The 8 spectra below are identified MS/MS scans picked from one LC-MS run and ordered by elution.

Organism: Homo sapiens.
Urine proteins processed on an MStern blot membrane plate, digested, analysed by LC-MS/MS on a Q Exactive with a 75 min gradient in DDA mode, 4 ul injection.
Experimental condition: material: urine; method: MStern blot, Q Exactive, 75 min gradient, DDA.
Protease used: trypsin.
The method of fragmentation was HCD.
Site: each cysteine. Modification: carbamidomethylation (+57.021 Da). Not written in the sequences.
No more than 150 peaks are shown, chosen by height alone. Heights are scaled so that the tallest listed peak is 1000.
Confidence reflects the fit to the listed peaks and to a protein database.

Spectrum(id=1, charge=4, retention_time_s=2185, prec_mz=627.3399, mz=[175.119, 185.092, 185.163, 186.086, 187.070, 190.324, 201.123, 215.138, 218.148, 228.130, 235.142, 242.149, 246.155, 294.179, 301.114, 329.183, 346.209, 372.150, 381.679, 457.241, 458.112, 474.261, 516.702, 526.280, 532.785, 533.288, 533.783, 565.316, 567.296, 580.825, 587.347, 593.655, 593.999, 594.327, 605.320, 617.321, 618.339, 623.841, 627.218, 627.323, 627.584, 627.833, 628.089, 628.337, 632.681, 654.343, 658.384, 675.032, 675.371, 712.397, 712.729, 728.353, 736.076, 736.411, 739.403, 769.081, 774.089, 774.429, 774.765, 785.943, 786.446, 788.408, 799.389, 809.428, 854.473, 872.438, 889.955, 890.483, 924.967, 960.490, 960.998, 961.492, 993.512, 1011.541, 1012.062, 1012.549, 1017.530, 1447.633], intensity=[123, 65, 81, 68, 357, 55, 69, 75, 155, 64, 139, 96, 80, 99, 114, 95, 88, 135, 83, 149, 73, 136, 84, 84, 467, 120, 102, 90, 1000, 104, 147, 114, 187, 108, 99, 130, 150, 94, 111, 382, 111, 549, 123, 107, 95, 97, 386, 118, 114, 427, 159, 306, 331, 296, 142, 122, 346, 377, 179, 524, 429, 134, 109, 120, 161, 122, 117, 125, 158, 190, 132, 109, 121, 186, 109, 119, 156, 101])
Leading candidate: GENALKDAHSKRVELEAALQQAK
Assignment confidence: firm, 99%
Fragment matches:
785.943 y14++
786.446 y14++ isotope
712.397 y19+++
658.384 y6
774.429 y21+++ isotope
187.070 b2
774.089 y21+++
736.076 y20+++
728.353 b7
736.411 y20+++ isotope
960.490 b18++
1011.541 y18++
774.765 y21+++ 2nd isotope
854.473 y15++
712.729 y19+++ isotope
924.967 b17++
218.148 y2
457.241 y4-NH3
587.347 y5
474.261 y4
372.150 b4
960.998 b18++ isotope
301.114 b3
961.492 b18++ 2nd isotope
799.389 b8
294.179 y5++
654.343 b12++
242.149 LQ internal
329.183 y3-NH3
346.209 y3
201.123 y2-NH3
186.086 NA internal

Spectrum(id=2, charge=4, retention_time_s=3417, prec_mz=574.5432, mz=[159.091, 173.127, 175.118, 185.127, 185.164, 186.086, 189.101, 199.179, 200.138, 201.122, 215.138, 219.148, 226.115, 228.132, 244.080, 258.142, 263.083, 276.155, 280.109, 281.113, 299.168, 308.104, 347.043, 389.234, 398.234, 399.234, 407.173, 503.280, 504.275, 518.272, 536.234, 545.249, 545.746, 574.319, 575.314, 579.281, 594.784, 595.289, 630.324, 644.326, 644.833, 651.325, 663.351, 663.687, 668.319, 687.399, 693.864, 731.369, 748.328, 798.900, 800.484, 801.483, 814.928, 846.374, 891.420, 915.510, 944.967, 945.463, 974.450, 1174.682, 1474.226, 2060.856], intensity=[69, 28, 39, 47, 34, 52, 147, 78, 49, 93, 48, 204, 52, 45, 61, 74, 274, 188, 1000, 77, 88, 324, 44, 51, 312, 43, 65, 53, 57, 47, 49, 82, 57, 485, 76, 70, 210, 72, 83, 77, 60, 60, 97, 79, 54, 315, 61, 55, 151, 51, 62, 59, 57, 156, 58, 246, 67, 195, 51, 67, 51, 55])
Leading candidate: CFVFDRPTNDKDLLANIEK
Assignment confidence: good, 90%
Fragment matches:
280.109 a2
308.104 b2
687.399 y6
915.510 y8
276.155 y2
748.328 b12++
663.351 y17+++
299.168 LAN internal
630.324 y16+++
663.687 y17+++ isotope
281.113 a2 isotope
258.142 y2-H2O
407.173 b3
800.484 y7
801.483 y7 isotope
503.280 y4
186.086 AN internal
389.234 y3
536.234 b4-H2O
200.138 NI-CO internal
518.272 VFDR internal
185.127 LA internal
228.132 NI internal

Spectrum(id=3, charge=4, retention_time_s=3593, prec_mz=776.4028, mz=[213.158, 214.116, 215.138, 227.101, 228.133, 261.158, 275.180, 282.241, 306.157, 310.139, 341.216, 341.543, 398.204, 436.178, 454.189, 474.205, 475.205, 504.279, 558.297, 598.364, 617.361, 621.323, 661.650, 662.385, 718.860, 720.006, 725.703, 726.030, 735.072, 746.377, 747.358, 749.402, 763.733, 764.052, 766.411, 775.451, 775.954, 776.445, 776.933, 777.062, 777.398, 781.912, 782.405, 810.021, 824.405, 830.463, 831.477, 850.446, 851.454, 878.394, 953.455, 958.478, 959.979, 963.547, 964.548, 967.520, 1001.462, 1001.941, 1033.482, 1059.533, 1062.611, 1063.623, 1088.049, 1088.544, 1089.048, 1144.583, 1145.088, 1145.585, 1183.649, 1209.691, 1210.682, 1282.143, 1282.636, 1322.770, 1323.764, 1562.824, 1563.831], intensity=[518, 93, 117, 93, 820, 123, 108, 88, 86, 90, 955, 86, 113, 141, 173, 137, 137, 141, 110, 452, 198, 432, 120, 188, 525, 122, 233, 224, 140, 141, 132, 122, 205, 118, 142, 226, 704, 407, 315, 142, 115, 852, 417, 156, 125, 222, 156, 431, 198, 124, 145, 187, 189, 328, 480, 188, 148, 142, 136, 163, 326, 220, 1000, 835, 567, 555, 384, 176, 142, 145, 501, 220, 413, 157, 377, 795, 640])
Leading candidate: VIQPTSGMIGSLSMHPELANAHNVIVTER picked at isotope +1
Assignment confidence: good, 90%
Fragment matches:
1088.049 y20++
341.216 b3
781.912 y14++
1088.544 y20++ isotope
1562.824 y14
1563.831 y14 isotope
1089.048 y20++ 2nd isotope
1144.583 y21++
213.158 b2
850.446 y15++
1282.636 y24++ isotope
1145.088 y21++ isotope
725.703 y20+++
830.463 y7
1282.143 y24++
617.361 y5
967.520 y8
1145.585 y21++ 2nd isotope
1059.533 y19++
504.279 y4

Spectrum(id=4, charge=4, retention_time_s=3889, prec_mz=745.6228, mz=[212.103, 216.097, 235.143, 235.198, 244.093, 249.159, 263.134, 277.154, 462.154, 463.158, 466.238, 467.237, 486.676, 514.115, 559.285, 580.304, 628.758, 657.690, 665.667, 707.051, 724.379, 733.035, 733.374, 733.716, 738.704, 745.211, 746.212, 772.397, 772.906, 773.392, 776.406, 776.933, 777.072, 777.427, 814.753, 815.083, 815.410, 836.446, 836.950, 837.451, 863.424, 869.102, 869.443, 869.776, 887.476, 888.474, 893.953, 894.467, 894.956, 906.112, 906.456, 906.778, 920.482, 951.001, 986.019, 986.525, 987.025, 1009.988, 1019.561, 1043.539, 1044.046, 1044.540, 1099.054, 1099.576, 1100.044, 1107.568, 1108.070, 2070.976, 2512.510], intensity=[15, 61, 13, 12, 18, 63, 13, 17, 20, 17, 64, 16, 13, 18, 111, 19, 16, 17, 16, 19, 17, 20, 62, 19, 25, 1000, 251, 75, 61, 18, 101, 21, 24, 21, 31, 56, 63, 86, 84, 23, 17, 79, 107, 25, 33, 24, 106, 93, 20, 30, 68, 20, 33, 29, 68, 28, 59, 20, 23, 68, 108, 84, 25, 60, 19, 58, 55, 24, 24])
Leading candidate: TGSQYDIQDAIDKGLVDRKFFDQYR picked at isotope +1
Assignment confidence: good, 90%
Fragment matches:
1044.046 y17++ isotope
869.443 y21+++ isotope
893.953 y14++
776.406 y19+++
836.446 y13++
1044.540 y17++ 2nd isotope
836.950 y13++ isotope
869.102 y21+++
772.397 y12++
986.019 y16++
1043.539 y17++
466.238 y3
772.906 y12++ isotope
216.097 SQ internal
987.025 y16++ 2nd isotope
1107.568 y18++
815.083 y20+++ isotope
1108.070 y18++ isotope
814.753 y20+++
986.525 y16++ isotope
869.776 y21+++ 2nd isotope
738.704 y18+++
1099.054 y18-NH3++
837.451 y13++ 2nd isotope
580.304 y8++
244.093 QD internal
657.690 y16+++
467.237 y3 isotope

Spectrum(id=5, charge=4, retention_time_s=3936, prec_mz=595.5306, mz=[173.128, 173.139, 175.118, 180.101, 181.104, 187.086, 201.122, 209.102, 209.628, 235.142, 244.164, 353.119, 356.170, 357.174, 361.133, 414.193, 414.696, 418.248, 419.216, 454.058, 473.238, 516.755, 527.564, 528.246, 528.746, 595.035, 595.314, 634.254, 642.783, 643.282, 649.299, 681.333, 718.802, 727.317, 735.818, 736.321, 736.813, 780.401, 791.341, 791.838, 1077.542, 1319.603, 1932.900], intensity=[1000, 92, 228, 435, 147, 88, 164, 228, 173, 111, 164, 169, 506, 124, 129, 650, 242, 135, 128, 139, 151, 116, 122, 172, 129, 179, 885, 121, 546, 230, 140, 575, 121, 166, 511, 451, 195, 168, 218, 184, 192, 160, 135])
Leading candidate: AHFPLDVQWNDLDYMDSRR picked at isotope +1
Assignment confidence: good, 90%
Fragment matches:
414.193 y6++
681.333 b6
642.783 y10++
735.818 y11++
356.170 b3
736.321 y11++ isotope
414.696 y6++ isotope
643.282 y10++ isotope
175.118 y1
209.102 b2
791.341 y12-NH3++
791.838 y12-NH3++ isotope
209.628 y3++
528.246 y8++
780.401 b7
473.238 FPLD internal
418.248 y3
528.746 y8++ isotope
357.174 b3 isotope

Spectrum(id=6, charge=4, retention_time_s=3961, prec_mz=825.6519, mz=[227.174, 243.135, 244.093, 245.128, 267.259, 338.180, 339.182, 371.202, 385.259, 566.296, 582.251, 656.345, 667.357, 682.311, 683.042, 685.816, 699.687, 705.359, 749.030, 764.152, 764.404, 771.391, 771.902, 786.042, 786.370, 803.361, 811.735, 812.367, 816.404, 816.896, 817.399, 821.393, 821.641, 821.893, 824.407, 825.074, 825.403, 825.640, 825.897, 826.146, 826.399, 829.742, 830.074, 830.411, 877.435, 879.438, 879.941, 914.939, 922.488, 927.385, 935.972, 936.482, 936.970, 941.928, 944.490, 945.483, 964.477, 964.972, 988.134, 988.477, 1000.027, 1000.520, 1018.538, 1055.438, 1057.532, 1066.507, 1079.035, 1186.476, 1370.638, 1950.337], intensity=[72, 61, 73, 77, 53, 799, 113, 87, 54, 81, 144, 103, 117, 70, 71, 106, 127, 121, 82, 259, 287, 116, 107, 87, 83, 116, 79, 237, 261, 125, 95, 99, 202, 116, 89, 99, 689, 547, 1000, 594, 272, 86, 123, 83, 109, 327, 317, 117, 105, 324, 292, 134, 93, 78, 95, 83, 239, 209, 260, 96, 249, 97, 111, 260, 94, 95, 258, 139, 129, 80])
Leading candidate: RVDQLKSDQSRLDSELKNMQDMVEDYR picked at isotope +1
Assignment confidence: good, 90%
Fragment matches:
338.180 y2
879.438 b15++
927.385 y7
879.941 b15++ isotope
935.972 b16++
1055.438 y8
1000.027 b17++
812.367 y6
582.251 y4
1186.476 y9
830.074 b21+++ isotope
771.391 b13++
339.182 y2 isotope
1000.520 b17++ isotope
371.202 b3
829.742 b21+++
786.370 y26++++
830.411 b21+++ 2nd isotope

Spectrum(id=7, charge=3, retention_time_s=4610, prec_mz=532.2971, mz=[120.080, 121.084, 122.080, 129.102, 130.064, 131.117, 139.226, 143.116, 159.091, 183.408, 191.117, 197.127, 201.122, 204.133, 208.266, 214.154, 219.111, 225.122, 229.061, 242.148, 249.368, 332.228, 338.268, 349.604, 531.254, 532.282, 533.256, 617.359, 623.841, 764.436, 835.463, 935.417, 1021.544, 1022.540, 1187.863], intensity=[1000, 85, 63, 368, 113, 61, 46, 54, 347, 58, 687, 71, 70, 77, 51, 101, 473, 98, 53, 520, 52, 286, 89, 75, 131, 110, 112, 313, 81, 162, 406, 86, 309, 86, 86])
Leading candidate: AFIQLWAFDAVKGK picked at isotope +1
Assignment confidence: good, 90%
Fragment matches:
120.080 F immonium
191.117 a2
242.148 IQ internal
219.111 b2
835.463 y8
129.102 y1-H2O
159.091 W immonium
617.359 y6
1021.544 y9
332.228 y3
764.436 y7
214.154 IQ-CO internal
1022.540 y9 isotope
121.084 F immonium isotope
204.133 y2

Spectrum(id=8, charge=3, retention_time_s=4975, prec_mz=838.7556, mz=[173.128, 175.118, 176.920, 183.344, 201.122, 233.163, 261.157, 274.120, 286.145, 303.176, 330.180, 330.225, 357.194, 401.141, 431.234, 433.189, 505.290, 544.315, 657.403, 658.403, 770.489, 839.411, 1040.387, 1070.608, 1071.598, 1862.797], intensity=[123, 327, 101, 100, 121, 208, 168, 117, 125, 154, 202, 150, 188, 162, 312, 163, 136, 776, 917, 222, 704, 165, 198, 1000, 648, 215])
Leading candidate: IFSVYCDQETSLGGWLLIQQR picked at isotope +1
Assignment confidence: good, 90%
Fragment matches:
1070.608 y9
657.403 y5
544.315 y4
770.489 y6
175.118 y1
431.234 y3
658.403 y5 isotope
233.163 a2
330.180 b3-H2O
261.157 b2
303.176 y2
286.145 y2-NH3
173.128 SL-CO internal
201.122 SL internal